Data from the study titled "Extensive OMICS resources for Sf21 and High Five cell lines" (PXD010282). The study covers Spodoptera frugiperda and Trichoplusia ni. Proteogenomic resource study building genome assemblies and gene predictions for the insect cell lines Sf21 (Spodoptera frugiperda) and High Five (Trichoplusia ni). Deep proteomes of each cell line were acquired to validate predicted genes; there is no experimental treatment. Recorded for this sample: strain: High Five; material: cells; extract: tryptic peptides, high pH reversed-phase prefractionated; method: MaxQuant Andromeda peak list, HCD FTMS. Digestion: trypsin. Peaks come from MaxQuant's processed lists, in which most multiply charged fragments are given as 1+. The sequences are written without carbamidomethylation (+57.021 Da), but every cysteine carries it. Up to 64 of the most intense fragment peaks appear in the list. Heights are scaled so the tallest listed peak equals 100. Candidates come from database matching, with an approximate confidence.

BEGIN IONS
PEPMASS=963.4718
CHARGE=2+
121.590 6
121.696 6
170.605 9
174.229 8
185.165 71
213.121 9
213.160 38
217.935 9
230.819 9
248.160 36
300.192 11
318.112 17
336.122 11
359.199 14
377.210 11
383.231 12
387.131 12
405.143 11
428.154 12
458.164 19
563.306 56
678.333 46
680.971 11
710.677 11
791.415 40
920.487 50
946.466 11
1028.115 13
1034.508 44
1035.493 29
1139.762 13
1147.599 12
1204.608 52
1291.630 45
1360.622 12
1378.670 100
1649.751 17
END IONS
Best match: IVSTM[Oxidation]SSGIDQIDSVETK - 0.99
Chemical formula: C79H136N20O33S | Precursor mass error: -0.5 ppm | Bonds covered: 12 of 17 | Protein: Glyoxylate reductase/hydroxypyruvate reductase (LOC113497316, A0A7E5VWY3) | Location: 75-92 | Taxon: Trichoplusia ni | Stretches of unproven order: I1-V2, T4-M5, D10-Q11, S14-V15, T17-K18
What each peak is:
| m/z | ion |
|---|---|
| 185.17 | a2 |
| 213.16 | b2 |
| 248.16 | y2 |
| 300.19 | b3 |
| 318.11 | int. STM[Oxidation]-H2O |
| 336.12 | int. STM[Oxidation] |
| 359.20 | y3-H2O |
| 377.21 | y3 |
| 383.23 | b4-H2O |
| 563.31 | y5 |
| 678.33 | y6 |
| 791.42 | y7 |
| 1034.51 | y9 |
| 1147.60 | y10 |
| 1204.61 | y11 |
| 1291.63 | y12 |
| 1378.67 | y13 |